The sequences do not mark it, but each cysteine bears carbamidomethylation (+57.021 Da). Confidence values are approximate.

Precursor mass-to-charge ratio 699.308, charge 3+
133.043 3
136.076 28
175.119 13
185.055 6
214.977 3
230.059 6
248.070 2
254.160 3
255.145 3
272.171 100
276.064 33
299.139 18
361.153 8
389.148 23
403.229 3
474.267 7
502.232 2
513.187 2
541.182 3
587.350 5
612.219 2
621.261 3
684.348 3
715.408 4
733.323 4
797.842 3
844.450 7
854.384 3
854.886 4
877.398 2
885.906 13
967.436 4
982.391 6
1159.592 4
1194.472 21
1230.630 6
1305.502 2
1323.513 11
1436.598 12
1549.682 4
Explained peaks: a1 at 133.043, imm(Y) at 136.076, y1 at 175.119, a2 at 248.070, y2-H2O at 254.160, y2-NH3 at 255.145, y2 at 272.171, b2 at 276.064, a3 at 361.153, b3 at 389.148, b4 at 502.232, y12++ at 733.323, y13++ at 797.842, y14++ at 854.384, y14++ isotope at 854.886
Sequence: CDILEPDTMQ[+0.9840]GYERDPR
Probability correct: 75%
Observed mass: 2094.902 Da

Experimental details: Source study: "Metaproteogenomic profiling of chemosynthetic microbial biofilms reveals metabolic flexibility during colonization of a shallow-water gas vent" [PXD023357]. Recorded for this sample: organism: microbial mat metagenome (Epsilon- and Gammaproteobacteria); material: filamentous microbial biofilm; setting: shallow-water marine gas vent, about 3 m depth; extract: total protein, Laemmli buffer and urea, in-gel trypsin digest; method: label-free nanoLC-MS/MS, C18, Q Exactive HF, data-dependent acquisition. Digest: trypsin.